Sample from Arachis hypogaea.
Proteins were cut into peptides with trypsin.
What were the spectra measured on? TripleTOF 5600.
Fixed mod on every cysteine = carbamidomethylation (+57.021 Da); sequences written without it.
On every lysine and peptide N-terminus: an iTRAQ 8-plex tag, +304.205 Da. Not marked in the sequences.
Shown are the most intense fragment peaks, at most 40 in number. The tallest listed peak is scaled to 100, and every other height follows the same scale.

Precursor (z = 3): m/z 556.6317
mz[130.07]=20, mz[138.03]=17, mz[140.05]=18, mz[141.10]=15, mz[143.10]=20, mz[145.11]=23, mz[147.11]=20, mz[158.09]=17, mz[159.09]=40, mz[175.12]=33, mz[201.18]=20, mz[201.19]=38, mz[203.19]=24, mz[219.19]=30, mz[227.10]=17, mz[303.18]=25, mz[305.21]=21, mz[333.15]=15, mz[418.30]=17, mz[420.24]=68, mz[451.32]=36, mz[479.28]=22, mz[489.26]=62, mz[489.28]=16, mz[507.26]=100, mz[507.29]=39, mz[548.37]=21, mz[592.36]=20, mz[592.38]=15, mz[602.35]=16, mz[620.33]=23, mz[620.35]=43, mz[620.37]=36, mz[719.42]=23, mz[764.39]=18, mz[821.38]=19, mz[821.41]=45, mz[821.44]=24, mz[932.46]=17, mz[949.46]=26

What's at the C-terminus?
Arginine, symbol R.

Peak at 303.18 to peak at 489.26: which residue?
With a residue mass of 186.08, tryptophan (W) matches the gap of 186.08.

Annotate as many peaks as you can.
175.12 [y1], 303.18 [y3], 489.26 [y4], 764.39 [y6], 821.41 [y7], 949.46 [y8], 420.24 [b1], 507.26 [b2], 620.35 [b3], 719.42 [b4], 158.09 [y1-NH3], 602.35 [b3-H2O], 479.28 [a2], 592.36 [a3], 159.09 [W immonium], 305.21 [intact tag]

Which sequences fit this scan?
DSIVQGFQWGAR, 0.99

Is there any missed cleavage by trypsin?
No, none.